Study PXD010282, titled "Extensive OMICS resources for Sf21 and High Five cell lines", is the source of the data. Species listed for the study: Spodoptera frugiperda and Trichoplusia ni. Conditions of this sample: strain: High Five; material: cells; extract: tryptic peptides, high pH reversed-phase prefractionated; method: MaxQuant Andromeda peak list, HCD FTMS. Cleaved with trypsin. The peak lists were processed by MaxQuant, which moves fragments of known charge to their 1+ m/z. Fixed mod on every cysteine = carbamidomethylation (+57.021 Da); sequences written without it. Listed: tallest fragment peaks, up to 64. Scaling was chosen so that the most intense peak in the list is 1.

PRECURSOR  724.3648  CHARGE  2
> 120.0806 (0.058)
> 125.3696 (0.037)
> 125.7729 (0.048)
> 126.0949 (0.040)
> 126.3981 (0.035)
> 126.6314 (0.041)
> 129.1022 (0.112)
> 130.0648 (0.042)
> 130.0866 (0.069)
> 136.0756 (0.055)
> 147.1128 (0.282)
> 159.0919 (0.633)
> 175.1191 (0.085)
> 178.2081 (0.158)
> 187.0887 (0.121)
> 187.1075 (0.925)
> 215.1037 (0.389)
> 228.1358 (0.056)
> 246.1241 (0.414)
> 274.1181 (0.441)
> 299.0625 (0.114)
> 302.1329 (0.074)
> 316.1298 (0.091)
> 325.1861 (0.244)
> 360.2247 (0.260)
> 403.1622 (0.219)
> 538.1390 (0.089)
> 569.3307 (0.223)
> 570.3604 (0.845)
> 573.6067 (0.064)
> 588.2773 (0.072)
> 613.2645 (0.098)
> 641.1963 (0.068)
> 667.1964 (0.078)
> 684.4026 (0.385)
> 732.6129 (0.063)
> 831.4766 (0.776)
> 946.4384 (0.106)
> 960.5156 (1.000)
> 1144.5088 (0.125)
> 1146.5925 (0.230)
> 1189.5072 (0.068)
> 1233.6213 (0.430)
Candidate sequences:
1) DVSWEFNPLNVK 99%
Modified residues: none; Precursor error: +0.5 ppm; Intensity explained: 81%; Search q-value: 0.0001; Neutral mass: 1446.715 Da; Stretches of unproven order: D1-V2, P8-L9, N10-V11
Fragment annotation:
  120.0806 F immonium
  129.1022 y1-H2O
  130.0866 y1-NH3
  147.1128 y1
  159.0919 W immonium
  187.1075 a2
  215.1037 b2
  228.1358 int. LN
  246.1241 int. SW-CO
  274.1181 int. SW
  302.1329 b3
  316.1298 int. WE
  325.1861 int. NPL
  360.2247 y3
  403.1622 int. SWE
  570.3604 y5
  684.4026 y6
  831.4766 y7
  960.5156 y8
  1146.5925 y9
  1233.6213 y10